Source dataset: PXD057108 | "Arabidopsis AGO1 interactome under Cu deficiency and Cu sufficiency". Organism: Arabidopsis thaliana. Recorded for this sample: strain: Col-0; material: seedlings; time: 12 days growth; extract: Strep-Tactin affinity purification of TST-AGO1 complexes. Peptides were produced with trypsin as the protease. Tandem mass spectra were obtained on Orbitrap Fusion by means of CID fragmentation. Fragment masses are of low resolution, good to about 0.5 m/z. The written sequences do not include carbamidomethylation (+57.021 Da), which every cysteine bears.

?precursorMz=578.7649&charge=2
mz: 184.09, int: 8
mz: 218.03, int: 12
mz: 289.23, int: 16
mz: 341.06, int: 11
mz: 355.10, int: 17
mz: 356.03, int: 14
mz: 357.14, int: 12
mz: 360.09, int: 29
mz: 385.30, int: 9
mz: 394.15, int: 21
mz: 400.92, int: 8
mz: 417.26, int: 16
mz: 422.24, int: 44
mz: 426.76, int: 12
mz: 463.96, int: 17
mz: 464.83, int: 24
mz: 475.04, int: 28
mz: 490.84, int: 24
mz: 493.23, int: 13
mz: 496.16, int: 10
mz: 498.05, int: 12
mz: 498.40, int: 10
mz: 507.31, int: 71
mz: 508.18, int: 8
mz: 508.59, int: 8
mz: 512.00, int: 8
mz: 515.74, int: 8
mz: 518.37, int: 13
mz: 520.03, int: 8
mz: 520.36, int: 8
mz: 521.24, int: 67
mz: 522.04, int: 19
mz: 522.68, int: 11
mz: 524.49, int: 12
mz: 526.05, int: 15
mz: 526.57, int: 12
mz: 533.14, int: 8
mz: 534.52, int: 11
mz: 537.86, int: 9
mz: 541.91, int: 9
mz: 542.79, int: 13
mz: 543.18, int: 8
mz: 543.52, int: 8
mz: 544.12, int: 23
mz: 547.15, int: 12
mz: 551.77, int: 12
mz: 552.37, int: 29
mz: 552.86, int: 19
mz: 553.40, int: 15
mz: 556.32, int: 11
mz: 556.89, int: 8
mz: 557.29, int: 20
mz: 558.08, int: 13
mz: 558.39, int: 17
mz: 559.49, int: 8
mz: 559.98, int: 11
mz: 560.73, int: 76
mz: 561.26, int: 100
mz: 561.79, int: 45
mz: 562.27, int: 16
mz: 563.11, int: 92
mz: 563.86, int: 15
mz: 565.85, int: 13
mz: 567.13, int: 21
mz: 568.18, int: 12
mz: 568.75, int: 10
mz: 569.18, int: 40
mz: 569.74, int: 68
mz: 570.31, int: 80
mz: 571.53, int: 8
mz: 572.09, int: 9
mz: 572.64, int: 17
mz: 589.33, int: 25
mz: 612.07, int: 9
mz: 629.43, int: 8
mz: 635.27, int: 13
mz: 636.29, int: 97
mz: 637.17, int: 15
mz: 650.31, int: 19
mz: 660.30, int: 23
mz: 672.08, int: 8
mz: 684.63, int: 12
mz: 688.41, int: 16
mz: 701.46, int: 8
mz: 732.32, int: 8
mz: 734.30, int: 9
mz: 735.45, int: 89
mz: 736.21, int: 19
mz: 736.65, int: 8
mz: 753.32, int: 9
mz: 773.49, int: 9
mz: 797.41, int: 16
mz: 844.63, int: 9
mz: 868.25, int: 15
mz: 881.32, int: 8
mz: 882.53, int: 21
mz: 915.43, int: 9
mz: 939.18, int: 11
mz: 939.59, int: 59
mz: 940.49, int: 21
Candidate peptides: {"GCGFVQ(+0.98)FANR": 0.99}
Chemical formula: C50H73N15O15S; Precursor error: +1.8 ppm; Explained intensity: 30%; Bonds covered: 7 of 9; Observed mass: 1155.515 Da; Order not shown by the fragments: G1-C2, N9-R10
Matched peaks: b2 at 218.03, y2 at 289.23, b4 at 422.24, y4 at 507.31, y4 13C at 508.18, b5 at 521.24, p-H2O++ at 569.74, y5 at 636.29, y5 13C at 637.17, b6 at 650.31, y6 at 735.45, b7 at 797.41, y7 at 882.53, y8 at 939.59, y8 13C at 940.49